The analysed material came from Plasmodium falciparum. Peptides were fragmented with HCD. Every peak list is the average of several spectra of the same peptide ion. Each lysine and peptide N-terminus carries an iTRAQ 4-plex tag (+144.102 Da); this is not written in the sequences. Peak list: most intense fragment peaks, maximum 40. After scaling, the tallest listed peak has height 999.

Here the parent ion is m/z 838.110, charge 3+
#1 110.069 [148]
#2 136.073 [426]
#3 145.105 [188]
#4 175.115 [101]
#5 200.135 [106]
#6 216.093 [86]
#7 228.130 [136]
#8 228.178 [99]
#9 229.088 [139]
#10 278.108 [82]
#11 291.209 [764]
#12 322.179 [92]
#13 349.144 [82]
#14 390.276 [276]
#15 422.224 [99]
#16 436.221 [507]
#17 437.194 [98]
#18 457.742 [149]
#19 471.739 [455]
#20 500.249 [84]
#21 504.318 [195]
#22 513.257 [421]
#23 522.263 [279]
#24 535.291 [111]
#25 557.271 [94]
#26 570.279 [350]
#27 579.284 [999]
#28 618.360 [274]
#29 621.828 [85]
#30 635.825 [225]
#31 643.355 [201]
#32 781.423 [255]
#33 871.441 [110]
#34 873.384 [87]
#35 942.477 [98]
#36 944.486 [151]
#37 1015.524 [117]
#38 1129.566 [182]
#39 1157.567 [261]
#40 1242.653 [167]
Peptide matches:
1. IRNDNNATNIINAYYNNVK | confident, 99%
Mods: only the fixed ones
Molecular formula: C103[13C]6H174N32[15N]2O34
Calculated monoisotopic mass: 2511.3074 Da
Explained intensity: 88%
Peaks accounted for:
#1 110.069 [148] = ?
#2 136.073 [426] = imm(Y)
#3 145.105 [188] = cleaved tag
#4 175.115 [101] = ?
#5 200.135 [106] = int NI-CO
#6 216.093 [86] = int TN
#7 228.130 [136] = int NI
#8 228.178 [99] = ?
#9 229.088 [139] = int NN
#10 278.108 [82] = int YN
#11 291.209 [764] = y1
#12 322.179 [92] = b4(2+)
#13 349.144 [82] = int NAY
#14 390.276 [276] = y2
#15 422.224 [99] = ?
#16 436.221 [507] = b6(2+)
#17 437.194 [98] = ?
#18 457.742 [149] = ?
#19 471.739 [455] = b7(2+)
#20 500.249 [84] = ?
#21 504.318 [195] = y3
#22 513.257 [421] = b8-H2O(2+)
#23 522.263 [279] = b8(2+)
#24 535.291 [111] = ?
#25 557.271 [94] = ?
#26 570.279 [350] = b9-H2O(2+)
#27 579.284 [999] = b9(2+)
#28 618.360 [274] = y4
#29 621.828 [85] = y9(2+)
#30 635.825 [225] = b10(2+)
#31 643.355 [201] = b4
#32 781.423 [255] = y5
#33 871.441 [110] = b6
#34 873.384 [87] = ?
#35 942.477 [98] = b7
#36 944.486 [151] = y6
#37 1015.524 [117] = y7
#38 1129.566 [182] = y8
#39 1157.567 [261] = b9
#40 1242.653 [167] = y9